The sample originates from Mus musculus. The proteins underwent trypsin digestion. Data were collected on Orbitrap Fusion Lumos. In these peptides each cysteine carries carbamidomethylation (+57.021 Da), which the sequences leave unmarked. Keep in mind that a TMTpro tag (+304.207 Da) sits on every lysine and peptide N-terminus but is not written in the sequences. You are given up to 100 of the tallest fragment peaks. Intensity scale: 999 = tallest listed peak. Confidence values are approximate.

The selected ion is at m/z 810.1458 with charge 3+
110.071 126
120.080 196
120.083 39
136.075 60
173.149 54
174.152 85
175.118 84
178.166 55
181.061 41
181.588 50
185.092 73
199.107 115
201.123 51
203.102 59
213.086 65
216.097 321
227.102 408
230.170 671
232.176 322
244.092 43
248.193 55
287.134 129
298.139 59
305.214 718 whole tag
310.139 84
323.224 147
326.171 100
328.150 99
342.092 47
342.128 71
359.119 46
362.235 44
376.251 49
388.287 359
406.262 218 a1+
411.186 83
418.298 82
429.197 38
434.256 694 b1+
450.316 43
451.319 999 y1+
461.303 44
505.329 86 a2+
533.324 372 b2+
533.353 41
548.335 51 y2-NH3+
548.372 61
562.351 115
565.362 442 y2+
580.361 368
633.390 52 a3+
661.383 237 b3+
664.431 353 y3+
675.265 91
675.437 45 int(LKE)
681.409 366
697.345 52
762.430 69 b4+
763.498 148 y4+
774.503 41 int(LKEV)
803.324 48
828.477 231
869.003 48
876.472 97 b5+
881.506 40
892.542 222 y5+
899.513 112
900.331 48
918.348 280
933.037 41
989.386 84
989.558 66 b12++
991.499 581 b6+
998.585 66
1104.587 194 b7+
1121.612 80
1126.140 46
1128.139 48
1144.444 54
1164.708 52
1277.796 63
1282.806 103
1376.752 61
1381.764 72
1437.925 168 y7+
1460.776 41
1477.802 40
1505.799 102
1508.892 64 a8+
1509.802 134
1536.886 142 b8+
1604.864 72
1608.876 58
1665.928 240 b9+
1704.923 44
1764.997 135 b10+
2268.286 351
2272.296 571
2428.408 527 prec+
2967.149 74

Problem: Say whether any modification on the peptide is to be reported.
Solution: No modifications to list.

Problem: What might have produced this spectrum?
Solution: EVQTNDLKEVVNK [very strong, 99%]

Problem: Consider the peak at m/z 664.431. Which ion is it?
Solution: Assignment for m/z 664.431: y3+, i.e. the last 3 residues (VNK), charge 1+.